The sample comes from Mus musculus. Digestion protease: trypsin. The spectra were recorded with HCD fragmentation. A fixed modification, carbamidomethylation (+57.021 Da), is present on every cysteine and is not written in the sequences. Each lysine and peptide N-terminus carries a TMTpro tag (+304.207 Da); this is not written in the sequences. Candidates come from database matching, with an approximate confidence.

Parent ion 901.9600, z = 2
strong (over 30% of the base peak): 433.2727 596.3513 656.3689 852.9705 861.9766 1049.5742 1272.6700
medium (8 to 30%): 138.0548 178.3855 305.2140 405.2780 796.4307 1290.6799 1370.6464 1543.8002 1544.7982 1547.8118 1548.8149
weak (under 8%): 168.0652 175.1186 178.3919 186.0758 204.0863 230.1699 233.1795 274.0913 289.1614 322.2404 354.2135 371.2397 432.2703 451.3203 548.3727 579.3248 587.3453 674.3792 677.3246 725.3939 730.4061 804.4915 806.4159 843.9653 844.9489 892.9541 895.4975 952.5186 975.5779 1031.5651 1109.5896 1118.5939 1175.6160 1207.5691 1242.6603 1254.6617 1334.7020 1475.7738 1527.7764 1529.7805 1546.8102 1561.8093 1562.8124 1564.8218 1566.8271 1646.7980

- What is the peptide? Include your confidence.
  QPGS[+79.9663]PGVAEPGAPVR (confidence 0.99)

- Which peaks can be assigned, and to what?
  m/z 175.1186: y1
m/z 371.2397: y3
m/z 596.3513: y6
m/z 725.3939: y7
m/z 796.4307: y8
m/z 895.4975: y9
m/z 952.5186: y10
m/z 1049.5742: y11
m/z 1370.6464: y14
m/z 433.2727: b1
m/z 587.3453: b3
m/z 1207.5691: b9
m/z 354.2135: y3-NH3
m/z 579.3248: y6-NH3
m/z 1031.5651: y11-H2O
m/z 1118.5939: y12-H3PO4
m/z 1175.6160: y13-H3PO4
m/z 1272.6700: y14-H3PO4
m/z 656.3689: b4-H3PO4
m/z 1109.5896: b9-H3PO4
m/z 1334.7020: b12-H3PO4
m/z 405.2780: a1
m/z 852.9705: parent-H3PO4^2+
m/z 892.9541: parent-H2O^2+
m/z 305.2140: whole tag

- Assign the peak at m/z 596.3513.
  It is y6 at m/z 596.3513: the last 6 residues (PGAPVR), charge 1+.

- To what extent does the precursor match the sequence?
  The calculated m/z equals 901.9597; accordingly, the error equals +0.3 ppm.

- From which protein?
  Solute carrier family 35 (UDP-N-acetylglucosamine (UDP-GlcNAc) transporter), member 3 (Slc35a3, E9Q3V2), residues 112 to 126.

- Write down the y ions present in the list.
  y1, y3, y6, y7, y8, y9, y10, y11 and y14.